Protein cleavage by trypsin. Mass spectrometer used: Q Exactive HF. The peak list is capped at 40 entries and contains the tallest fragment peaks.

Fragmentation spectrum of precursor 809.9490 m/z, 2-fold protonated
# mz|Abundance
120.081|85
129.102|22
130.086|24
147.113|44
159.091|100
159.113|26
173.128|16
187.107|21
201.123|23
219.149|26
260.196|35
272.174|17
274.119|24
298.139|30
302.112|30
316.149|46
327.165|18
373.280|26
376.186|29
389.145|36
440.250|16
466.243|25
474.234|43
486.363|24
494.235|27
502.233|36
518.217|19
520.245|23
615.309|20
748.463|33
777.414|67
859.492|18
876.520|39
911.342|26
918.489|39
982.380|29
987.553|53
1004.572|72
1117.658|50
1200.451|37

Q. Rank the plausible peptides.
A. LSDWLQQFDILIK [very strong]

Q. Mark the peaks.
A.
- imm F, 120.081
- y1-H2O, 129.102
- y1-NH3, 130.086
- y1, 147.113
- imm W, 159.091
- a2, 173.128
- b2, 201.123
- y2, 260.196
- int(DW-CO), 274.119
- b3-H2O, 298.139
- int(DW), 302.112
- b3, 316.149
- y3, 373.280
- int(FDI), 376.186
- int(SDW), 389.145
- a4, 474.234
- y4, 486.363
- b4, 502.233
- b5, 615.309
- y6, 748.463
- y7-NH3, 859.492
- y7, 876.520
- y8-NH3, 987.553
- y8, 1004.572
- y9, 1117.658